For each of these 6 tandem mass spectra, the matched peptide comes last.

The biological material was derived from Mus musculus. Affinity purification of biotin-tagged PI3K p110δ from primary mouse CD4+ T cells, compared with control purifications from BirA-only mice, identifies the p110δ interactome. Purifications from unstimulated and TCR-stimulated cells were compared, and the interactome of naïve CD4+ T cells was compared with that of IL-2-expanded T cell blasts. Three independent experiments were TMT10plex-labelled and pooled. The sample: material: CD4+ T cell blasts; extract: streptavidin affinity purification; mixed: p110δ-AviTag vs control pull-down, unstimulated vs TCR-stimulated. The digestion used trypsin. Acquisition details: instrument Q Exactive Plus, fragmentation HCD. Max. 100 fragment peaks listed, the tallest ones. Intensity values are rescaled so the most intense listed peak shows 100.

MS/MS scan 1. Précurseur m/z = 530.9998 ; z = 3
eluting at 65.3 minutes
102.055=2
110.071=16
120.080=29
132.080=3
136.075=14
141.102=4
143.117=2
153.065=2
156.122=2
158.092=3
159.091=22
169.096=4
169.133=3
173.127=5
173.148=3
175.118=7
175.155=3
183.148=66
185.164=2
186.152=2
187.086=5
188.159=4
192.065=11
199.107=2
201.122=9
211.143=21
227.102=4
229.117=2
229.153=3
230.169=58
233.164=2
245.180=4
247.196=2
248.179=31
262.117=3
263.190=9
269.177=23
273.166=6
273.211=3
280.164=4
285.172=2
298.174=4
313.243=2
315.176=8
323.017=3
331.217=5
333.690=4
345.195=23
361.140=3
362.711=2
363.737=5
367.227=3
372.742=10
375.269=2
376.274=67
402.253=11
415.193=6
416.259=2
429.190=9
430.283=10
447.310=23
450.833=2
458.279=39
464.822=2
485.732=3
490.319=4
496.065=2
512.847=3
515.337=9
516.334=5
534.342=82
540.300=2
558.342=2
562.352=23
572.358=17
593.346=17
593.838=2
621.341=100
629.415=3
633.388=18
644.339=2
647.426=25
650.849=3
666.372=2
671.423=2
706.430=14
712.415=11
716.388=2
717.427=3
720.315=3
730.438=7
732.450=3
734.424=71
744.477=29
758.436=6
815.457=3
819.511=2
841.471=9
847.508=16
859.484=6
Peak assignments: 376.274 is y1 | 447.310 is y2 | 534.342 is y3 | 647.426 is y4 | 744.477 is y5 | 372.742 is y5 2+ | 345.195 is b1 | 458.279 is b2 | 621.341 is b3 | 734.424 is b4 | 847.508 is b5 | 516.334 is y3-H2O | 629.415 is y4-H2O | 363.737 is y5-H2O 2+ | 430.283 is a2 | 593.346 is a3 | 706.430 is a4 | 819.511 is a5 | 173.127 is int LS-CO | 183.148 is int IP-CO | 201.122 is int LS | 211.143 is int IP | 280.164 is int PLS-H2O | 298.174 is int PLS | 136.075 is immonium Y | 230.169 is tag ion
Putative peptide: [+229.1629]-DLYLIPLSAK[+229.1629]
ID confidence: secure
Formula: C70[13C]8H129N13[15N]2O19; Mass error: -1.4 ppm; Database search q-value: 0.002

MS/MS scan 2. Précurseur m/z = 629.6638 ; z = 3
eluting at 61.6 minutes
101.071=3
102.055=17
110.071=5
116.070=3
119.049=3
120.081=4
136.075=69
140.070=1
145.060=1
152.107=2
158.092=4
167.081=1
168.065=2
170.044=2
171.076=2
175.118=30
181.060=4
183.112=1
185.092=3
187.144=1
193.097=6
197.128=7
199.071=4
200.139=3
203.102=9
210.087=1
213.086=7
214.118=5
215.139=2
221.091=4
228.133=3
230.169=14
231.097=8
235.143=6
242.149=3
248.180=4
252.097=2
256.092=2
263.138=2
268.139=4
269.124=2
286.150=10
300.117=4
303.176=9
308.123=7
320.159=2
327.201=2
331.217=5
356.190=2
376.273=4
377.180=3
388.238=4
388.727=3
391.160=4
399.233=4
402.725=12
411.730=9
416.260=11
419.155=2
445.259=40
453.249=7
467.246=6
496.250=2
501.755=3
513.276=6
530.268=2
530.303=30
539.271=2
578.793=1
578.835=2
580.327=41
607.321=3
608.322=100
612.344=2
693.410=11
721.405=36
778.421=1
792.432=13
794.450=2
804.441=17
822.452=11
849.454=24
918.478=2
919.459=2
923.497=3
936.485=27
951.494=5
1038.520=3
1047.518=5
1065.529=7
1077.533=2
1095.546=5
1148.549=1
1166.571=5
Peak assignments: 175.118 is y1 | 303.176 is y2 | 416.260 is y3 | 530.303 is y4 | 792.432 is y6 | 849.454 is y7 | 936.485 is y8 | 1065.529 is y9 | 1166.571 is y10 | 331.217 is b1 | 388.238 is b2 | 445.259 is b3 | 608.322 is b4 | 721.405 is b5 | 822.452 is b6 | 951.494 is b7 | 1038.520 is b8 | 1095.546 is b9 | 158.092 is y1-NH3 | 286.150 is y2-NH3 | 399.233 is y3-NH3 | 513.276 is y4-NH3 | 612.344 is y5-NH3 | 918.478 is y8-H2O | 919.459 is y8-NH3 | 1047.518 is y9-H2O | 804.441 is b6-H2O | 1077.533 is b9-H2O | 580.327 is a4 | 693.410 is a5 | 923.497 is a7 | 145.060 is int SG | 187.144 is int LT-CO | 193.097 is int GY-CO | 197.128 is int LT-H2O | 200.139 is int NL-CO | 203.102 is int TE-CO | 213.086 is int TE-H2O | 214.118 is int VN | 215.139 is int LT | 221.091 is int GY | 228.133 is int NL | 231.097 is int TE | 235.143 is int YV-CO | 242.149 is int LQ | 263.138 is int YV | 308.123 is int SGY | 320.159 is int GYV | 327.201 is int VNL | 356.190 is int NLQ | 377.180 is int YVN | 101.071 is immonium Q | 102.055 is immonium E | 136.075 is immonium Y | 230.169 is tag ion
Putative peptide: [+229.1629]-TGGYLTESGYVNLQR
ID confidence: secure
Formula: C80[13C]4H132N21[15N]O27; Mass error: -2.2 ppm; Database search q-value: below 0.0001

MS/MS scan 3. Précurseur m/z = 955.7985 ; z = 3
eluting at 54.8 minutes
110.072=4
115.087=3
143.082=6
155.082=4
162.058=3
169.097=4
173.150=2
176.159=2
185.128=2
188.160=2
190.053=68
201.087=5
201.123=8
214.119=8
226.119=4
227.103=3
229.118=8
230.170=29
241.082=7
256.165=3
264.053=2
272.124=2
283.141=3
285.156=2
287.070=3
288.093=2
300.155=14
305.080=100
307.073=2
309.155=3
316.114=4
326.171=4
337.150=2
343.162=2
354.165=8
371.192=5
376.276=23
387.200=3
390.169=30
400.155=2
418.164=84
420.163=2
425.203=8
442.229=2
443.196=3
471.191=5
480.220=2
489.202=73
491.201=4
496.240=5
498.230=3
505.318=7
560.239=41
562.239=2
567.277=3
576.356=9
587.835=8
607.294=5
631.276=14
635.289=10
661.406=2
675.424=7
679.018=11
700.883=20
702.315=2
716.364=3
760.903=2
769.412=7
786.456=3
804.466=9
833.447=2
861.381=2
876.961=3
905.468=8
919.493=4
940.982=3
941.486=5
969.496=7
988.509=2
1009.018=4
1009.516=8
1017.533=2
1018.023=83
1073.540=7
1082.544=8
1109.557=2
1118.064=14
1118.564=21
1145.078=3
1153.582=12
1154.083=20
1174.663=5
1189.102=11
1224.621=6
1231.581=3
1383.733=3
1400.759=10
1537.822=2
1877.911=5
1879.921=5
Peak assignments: 376.276 is y1 | 505.318 is y2 | 576.356 is y3 | 675.424 is y4 | 804.466 is y5 | 919.493 is y6 | 1174.663 is y8 | 587.835 is y8 2+ | 1400.759 is y10 | 700.883 is y10 2+ | 1537.822 is y11 | 769.412 is y11 2+ | 833.447 is y12 2+ | 876.961 is y13 2+ | 905.468 is y14 2+ | 940.982 is y15 2+ | 969.496 is y16 2+ | 1018.023 is y17 2+ | 1082.544 is y18 2+ | 1118.064 is y19 2+ | 1153.582 is y20 2+ | 1189.102 is y21 2+ | 1224.621 is y22 2+ | 190.053 is b1 | 305.080 is b2 | 418.164 is b3 | 489.202 is b4 | 560.239 is b5 | 631.276 is b6 | 702.315 is b7 | 786.456 is y5-H2O | 1383.733 is y10-NH3 | 760.903 is y11-NH3 2+ | 1009.018 is y17-H2O 2+ | 1009.516 is y17-NH3 2+ | 1073.540 is y18-H2O 2+ | 1109.557 is y19-NH3 2+ | 1145.078 is y20-NH3 2+ | 241.082 is b2-CH4SO | 287.070 is b2-H2O | 354.165 is b3-CH4SO | 400.155 is b3-H2O | 425.203 is b4-CH4SO | 471.191 is b4-H2O | 496.240 is b5-CH4SO | 567.277 is b6-CH4SO | 162.058 is a1 | 390.169 is a3 | 115.087 is int AA-CO | 143.082 is int AA | 155.082 is int PG | 185.128 is int LA | 201.087 is int AE | 201.123 is int DL-CO | 214.119 is int AAA | 226.119 is int PGA | 227.103 is int EP | 229.118 is int DL | 256.165 is int LAA | 272.124 is int AAE | 283.141 is int PGAG | 285.156 is int AAAA | 300.155 is int DLA | 326.171 is int PEV | 343.162 is int AAAE | 371.192 is int DLAA | 498.230 is int PGAGSQ | 110.072 is immonium H | 230.170 is tag ion | 941.486 is y15 2+ isotope | 1118.564 is y19 2+ isotope | 1154.083 is y20 2+ isotope
Putative peptide: [+42.0106]-M[+15.9949]DLAAAAEPGAGSQHPEVRDEVAEK[+229.1629]
ID confidence: secure
Formula: C117[13C]4H194N33[15N]O44S; Mass error: -2.7 ppm; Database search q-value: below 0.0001

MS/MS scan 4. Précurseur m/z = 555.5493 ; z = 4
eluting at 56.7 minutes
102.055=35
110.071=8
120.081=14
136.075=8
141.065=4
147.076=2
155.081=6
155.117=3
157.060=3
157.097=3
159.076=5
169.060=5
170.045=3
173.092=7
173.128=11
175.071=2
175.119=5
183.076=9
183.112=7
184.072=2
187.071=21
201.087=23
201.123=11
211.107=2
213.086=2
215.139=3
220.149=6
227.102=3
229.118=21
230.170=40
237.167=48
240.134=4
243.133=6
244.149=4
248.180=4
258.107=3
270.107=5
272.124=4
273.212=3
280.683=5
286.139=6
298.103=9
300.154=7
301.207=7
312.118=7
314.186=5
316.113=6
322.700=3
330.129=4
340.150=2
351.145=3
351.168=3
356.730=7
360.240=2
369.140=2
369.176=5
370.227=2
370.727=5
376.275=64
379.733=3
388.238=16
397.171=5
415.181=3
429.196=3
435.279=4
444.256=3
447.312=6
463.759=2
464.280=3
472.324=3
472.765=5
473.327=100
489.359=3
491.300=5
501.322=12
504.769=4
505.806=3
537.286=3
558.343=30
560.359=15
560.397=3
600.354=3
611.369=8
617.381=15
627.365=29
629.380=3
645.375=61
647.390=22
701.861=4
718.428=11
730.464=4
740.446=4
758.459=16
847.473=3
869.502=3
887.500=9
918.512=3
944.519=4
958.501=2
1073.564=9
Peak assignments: 376.275 is y1 | 473.327 is y2 | 237.167 is y2 2+ | 560.359 is y3 | 280.683 is y3 2+ | 647.390 is y4 | 718.428 is y5 | 847.473 is y6 | 918.512 is y7 | 301.207 is b1 | 388.238 is b2 | 501.322 is b3 | 558.343 is b4 | 645.375 is b5 | 758.459 is b6 | 887.500 is b7 | 944.519 is b8 | 1073.564 is b9 | 629.380 is y4-H2O | 370.227 is b2-H2O | 627.365 is b5-H2O | 740.446 is b6-H2O | 273.212 is a1 | 360.240 is a2 | 617.381 is a5 | 730.464 is a6 | 141.065 is int AS-H2O | 147.076 is int SS-CO | 157.060 is int SS-H2O | 159.076 is int AS | 169.060 is int EG-H2O | 173.092 is int EA-CO | 173.128 is int SL-CO | 175.071 is int SS | 183.076 is int EA-H2O | 183.112 is int SL-H2O | 187.071 is int EG | 201.087 is int EA | 201.123 is int SL | 211.107 is int EV-H2O | 215.139 is int LE-CO | 229.118 is int EV | 243.133 is int LE | 272.124 is int AEA | 286.139 is int GEV | 298.103 is int EGE-H2O | 300.154 is int LEG | 312.118 is int EAE-H2O | 316.113 is int EGE | 330.129 is int EAE | 415.181 is int EGEV | 429.196 is int LEGE | 102.055 is immonium E | 230.170 is tag ion
Putative peptide: [+229.1629]-ASLGSLEGEVEAEASSPK[+229.1629]
ID confidence: secure
Formula: C89[13C]8H161N21[15N]2O35; Mass error: -2.4 ppm; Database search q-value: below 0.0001

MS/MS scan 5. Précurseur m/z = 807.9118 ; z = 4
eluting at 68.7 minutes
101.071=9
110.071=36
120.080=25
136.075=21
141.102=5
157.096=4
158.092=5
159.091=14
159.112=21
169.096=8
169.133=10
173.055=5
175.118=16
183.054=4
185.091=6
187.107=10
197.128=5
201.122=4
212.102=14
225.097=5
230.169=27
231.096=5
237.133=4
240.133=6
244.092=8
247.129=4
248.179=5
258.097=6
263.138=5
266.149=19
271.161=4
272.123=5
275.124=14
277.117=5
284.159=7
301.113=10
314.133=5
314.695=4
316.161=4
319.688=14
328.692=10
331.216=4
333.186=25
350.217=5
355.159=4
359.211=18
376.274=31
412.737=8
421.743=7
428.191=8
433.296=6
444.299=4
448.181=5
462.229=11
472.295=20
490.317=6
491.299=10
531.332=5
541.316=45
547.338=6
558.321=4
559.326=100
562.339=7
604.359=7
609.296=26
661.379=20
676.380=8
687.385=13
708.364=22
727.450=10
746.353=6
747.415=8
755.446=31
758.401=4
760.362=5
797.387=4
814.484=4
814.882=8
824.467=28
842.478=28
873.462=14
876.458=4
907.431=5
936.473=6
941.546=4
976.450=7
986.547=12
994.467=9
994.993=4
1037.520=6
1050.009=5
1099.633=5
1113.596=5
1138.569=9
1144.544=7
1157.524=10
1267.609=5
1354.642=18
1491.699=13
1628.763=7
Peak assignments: 175.118 is y1 | 333.186 is y3 | 462.229 is y4 | 609.296 is y5 | 708.364 is y6 | 936.473 is y8 | 1037.520 is y9 | 1138.569 is y10 | 1267.609 is y11 | 1354.642 is y12 | 1491.699 is y13 | 746.353 is y13 2+ | 1628.763 is y14 | 814.882 is y14 2+ | 1144.544 is y20 2+ | 359.211 is b1 | 472.295 is b2 | 559.326 is b3 | 755.446 is b5 | 842.478 is b6 | 941.546 is b7 | 1113.596 is b9 | 158.092 is y1-NH3 | 316.161 is y3-NH3 | 1050.009 is y18-NH3 2+ | 541.316 is b3-H2O | 824.467 is b6-H2O | 331.216 is a1 | 444.299 is a2 | 531.332 is a3 | 727.450 is a5 | 814.484 is a6 | 157.096 is int VG | 159.112 is int VS-CO | 169.096 is int VS-H2O | 169.133 is int PV-CO | 173.055 is int GD | 185.091 is int SP | 187.107 is int VS | 197.128 is int PV | 201.122 is int LS | 225.097 is int HS | 231.096 is int ET | 237.133 is int VH | 244.092 is int DQ | 247.129 is int HH-CO | 266.149 is int SPV-H2O | 272.123 is int VGD | 275.124 is int HH | 277.117 is int FE | 284.159 is int SPV | 301.113 is int GDQ | 350.217 is int LVH | 448.181 is int GDQF | 101.071 is immonium Q | 110.071 is immonium H | 120.080 is immonium F | 230.169 is tag ion
Putative peptide: [+229.1629]-ELSPVSVGDQFLVHHSETTEVVFEGTR
ID confidence: secure
Formula: C140[13C]4H223N36[15N]O47; Mass error: -3.7 ppm; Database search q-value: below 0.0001

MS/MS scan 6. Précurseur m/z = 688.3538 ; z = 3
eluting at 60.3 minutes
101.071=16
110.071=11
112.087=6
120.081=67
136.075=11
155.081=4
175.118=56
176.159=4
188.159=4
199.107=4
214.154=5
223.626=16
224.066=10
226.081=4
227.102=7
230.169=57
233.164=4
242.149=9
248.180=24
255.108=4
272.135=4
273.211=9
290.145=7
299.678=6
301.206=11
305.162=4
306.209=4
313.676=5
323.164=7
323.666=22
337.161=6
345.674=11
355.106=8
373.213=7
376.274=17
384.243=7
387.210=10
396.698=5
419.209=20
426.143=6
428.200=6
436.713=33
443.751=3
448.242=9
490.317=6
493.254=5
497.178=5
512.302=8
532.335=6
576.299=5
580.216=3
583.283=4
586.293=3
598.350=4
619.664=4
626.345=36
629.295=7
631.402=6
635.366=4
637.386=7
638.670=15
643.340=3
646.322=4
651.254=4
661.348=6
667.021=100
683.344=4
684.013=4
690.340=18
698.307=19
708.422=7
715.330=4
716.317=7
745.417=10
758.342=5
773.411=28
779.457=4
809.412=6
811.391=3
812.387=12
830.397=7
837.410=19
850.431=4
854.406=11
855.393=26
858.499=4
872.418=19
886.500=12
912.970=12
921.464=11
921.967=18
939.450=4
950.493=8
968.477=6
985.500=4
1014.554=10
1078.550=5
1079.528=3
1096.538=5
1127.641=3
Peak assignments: 175.118 is y1 | 290.145 is y2 | 223.626 is y3 2+ | 646.322 is y5 | 323.666 is y5 2+ | 872.418 is y7 | 436.713 is y7 2+ | 985.500 is y8 | 493.254 is y8 2+ | 301.206 is b1 | 448.242 is b2 | 576.299 is b3 | 690.340 is b4 | 837.410 is b5 | 950.493 is b6 | 1078.550 is b7 | 272.135 is y2-H2O | 629.295 is y5-NH3 | 758.342 is y6-NH3 | 854.406 is y7-H2O | 855.393 is y7-NH3 | 428.200 is y7-NH3 2+ | 968.477 is y8-NH3 | 1096.538 is y9-NH3 | 384.243 is b2-CH4SO | 512.302 is b3-CH4SO | 626.345 is b4-CH4SO | 773.411 is b5-CH4SO | 886.500 is b6-CH4SO | 1014.554 is b7-CH4SO | 1127.641 is b8-CH4SO | 273.211 is a1 | 809.412 is a5 | 667.021 is parent-CH4SO 3+ | 583.283 is int PEAER | 698.307 is int PEAERD | 101.071 is immonium Q | 112.087 is immonium R-NH3 | 120.081 is immonium F | 230.169 is tag ion
Putative peptide: [+229.1629]-AM[+15.9949]QNFLQLPEAERDR
ID confidence: secure
Formula: C85[13C]4H144N25[15N]O28S; Mass error: -3.5 ppm; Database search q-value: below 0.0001